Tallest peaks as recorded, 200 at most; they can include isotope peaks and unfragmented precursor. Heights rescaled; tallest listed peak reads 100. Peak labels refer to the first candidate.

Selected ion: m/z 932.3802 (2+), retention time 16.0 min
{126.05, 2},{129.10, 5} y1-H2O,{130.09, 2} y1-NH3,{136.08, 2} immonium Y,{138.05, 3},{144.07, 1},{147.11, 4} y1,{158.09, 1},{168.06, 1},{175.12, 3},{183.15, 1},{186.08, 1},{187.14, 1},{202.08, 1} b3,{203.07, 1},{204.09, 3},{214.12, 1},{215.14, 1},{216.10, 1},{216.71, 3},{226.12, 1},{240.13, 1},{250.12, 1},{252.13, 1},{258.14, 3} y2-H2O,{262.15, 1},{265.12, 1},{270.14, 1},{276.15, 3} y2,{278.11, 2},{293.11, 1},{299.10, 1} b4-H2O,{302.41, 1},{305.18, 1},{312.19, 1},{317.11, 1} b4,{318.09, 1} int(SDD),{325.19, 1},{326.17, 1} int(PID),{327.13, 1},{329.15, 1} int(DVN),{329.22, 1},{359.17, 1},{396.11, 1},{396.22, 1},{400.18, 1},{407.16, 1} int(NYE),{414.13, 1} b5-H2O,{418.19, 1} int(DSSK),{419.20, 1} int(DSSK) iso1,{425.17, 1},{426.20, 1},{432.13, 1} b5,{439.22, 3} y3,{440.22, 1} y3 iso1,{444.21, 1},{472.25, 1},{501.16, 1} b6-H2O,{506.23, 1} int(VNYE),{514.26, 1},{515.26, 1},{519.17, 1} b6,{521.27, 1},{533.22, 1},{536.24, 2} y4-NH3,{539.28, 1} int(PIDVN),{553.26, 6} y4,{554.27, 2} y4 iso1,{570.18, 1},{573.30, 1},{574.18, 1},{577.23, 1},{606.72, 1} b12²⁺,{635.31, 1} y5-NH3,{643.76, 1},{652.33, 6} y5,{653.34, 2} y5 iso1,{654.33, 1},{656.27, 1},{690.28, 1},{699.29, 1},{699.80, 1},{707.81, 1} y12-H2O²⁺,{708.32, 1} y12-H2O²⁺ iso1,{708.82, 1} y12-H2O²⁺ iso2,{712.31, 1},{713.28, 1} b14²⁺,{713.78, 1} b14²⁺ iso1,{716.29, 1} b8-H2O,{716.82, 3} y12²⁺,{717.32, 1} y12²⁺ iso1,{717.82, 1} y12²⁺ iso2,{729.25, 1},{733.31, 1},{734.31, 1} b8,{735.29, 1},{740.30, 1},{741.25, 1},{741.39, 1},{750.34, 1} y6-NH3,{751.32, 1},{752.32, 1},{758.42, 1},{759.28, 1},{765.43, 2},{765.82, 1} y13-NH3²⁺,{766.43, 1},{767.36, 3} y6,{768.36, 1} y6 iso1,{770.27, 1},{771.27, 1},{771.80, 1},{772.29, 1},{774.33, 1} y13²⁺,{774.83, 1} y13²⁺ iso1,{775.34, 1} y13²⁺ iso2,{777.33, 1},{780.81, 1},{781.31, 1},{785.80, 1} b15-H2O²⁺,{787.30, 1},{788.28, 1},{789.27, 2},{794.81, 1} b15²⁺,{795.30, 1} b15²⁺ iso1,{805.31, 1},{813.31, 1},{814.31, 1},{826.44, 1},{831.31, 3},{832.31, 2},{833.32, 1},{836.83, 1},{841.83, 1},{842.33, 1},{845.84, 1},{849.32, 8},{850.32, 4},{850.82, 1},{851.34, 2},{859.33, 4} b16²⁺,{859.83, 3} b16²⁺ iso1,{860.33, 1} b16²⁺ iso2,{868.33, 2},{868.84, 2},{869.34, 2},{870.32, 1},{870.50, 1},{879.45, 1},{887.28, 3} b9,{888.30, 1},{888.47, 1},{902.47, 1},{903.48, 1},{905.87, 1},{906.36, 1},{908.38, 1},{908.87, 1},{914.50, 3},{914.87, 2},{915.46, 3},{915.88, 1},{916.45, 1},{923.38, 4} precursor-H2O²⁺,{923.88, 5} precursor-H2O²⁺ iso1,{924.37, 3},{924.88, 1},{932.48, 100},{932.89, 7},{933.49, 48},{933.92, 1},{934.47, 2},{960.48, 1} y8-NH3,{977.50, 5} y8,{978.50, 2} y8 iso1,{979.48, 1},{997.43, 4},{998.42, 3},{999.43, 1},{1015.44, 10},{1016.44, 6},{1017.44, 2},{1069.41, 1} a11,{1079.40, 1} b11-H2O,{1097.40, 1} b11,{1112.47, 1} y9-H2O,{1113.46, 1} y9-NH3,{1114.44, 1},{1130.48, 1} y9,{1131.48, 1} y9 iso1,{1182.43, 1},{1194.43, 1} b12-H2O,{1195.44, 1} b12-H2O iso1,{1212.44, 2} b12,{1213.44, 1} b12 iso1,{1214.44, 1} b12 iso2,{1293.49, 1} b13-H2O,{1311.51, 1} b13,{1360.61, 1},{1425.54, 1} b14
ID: GGSDDSSKDPIDVNYEK with a calcium ion in place of two protons (+37.947 Da) (unlocalised) - 90%
From protein: Poly [ADP-ribose] polymerase 1 (Parp1, P11103)

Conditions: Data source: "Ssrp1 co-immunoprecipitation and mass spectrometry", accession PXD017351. This sample is of Mus musculus origin. Conditions of this sample: strain: E14 embryonic stem cells; material: cells; treatment: bait: 3HA-Ssrp1; extract: anti-HA immunoprecipitation. Digestion enzyme: trypsin. Instrument used: Q Exactive. Fragmentation used: HCD.